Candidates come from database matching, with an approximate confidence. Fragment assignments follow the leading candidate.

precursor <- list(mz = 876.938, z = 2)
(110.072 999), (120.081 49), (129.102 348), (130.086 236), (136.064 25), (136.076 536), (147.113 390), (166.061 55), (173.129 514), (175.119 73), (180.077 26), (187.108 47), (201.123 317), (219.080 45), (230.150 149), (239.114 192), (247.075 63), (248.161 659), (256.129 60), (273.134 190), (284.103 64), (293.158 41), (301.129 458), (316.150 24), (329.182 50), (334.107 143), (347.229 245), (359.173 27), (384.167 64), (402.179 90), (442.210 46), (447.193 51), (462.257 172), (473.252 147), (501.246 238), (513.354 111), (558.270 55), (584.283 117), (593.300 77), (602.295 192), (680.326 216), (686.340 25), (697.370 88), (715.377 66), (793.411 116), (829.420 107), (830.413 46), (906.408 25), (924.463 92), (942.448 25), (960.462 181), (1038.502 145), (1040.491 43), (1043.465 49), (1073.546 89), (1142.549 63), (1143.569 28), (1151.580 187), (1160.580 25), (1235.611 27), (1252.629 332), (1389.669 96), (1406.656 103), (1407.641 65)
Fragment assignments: 147.11 y1 | 248.16 y2 | 347.23 y3 | 462.26 y4 | 593.30 y5 | 680.33 y6 | 793.41 y7 | 924.46 y8 | 1038.50 y9 | 1151.58 y10 | 1252.63 y11 | 201.12 b2 | 501.25 b4 | 602.30 b5 | 715.38 b6 | 829.42 b7 | 960.46 b8 | 1073.55 b9 | 1160.58 b10 | 1406.66 b12 | 129.10 y1-H2O | 130.09 y1-NH3 | 230.15 y2-H2O | 1235.61 y11-NH3 | 686.34 y12-H2O++ | 584.28 b5-H2O | 697.37 b6-H2O | 942.45 b8-H2O | 173.13 a2 | 473.25 a4 | 219.08 internal-SM | 239.11 internal-HT | 247.08 internal-MD | 273.13 internal-YH-CO | 301.13 internal-YH | 316.15 internal-DVT | 329.18 internal-TLN | 334.11 internal-SMD | 359.17 internal-LNM | 384.17 internal-YHT-H2O | 402.18 internal-YHT | 447.19 internal-LSMD | 110.07 imm(H) | 136.08 imm(Y)
Best hit: SIYHTLNMLSMDVTK
Match confidence: very strong, 99%
Elemental formula: C76H125N19O24S2
Calculated mass: 1751.8586 Da
Matched intensity: 89%
Bond coverage: 12 of 14
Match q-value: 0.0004

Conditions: Cleavage enzyme: trypsin. Mass spectrometer: Q Exactive.